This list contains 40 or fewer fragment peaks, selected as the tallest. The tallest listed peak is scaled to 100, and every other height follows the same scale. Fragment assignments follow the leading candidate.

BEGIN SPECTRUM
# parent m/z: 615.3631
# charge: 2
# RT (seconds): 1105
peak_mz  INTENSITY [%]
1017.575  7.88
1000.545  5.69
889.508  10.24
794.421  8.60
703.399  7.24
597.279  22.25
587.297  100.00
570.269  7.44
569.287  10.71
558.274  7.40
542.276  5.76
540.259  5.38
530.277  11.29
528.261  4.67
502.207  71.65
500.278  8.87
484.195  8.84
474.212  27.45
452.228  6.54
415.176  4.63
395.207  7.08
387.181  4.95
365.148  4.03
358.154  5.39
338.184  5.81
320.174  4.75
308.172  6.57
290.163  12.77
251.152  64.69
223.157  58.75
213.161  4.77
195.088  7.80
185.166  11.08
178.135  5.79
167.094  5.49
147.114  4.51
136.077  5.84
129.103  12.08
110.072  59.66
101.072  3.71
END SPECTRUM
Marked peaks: 147.114 y1 +K | 703.399 y6 | 889.508 y8 +SV | 1017.575 y9 +Q | 213.161 b2 +IV | 129.103 y1-H2O | 1000.545 y9-NH3 | 500.278 y9-H2O++ | 185.166 a2 | 101.072 imm(Q)
Best hit: IVQSVTEQVVK
Posterior probability: 0.90
Modified residues: none; Explained intensity: 12%; Backbone bonds with an ion: 4 of 10; Residues whose order the peaks leave open: I1-V2, S4-V5, T6-V10

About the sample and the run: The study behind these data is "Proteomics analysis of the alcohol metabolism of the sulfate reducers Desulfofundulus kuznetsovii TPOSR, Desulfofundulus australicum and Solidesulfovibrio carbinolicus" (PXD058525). Label-free proteomics of sulfate-reducing bacteria grown on different alcohols as electron donors, with lactate as a non-alcohol control, to identify the alcohol dehydrogenases and aldehyde oxidoreductases used. Desulfofundulus kuznetsovii TPOSR was grown on methanol, ethanol, propanediols, butanol, pentanol and heptanol, with and without cobalt and vitamin B12. Desulfofundulus australicum and Solidesulfovibrio carbinolicus were grown on methanol, ethanol and lactate, in biological triplicates. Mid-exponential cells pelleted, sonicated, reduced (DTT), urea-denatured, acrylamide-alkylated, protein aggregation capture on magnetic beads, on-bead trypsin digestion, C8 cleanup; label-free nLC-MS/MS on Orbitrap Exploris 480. The sample: material: cells; genotype: wild type; treatment: electron donor: methanol; dose: 20 mM; medium: sulfate basal medium with cobalt and vitamin B12; time: mid-exponential phase. Enzymatic digestion was performed using trypsin. Instrument: Orbitrap Exploris 480; fragmentation: HCD.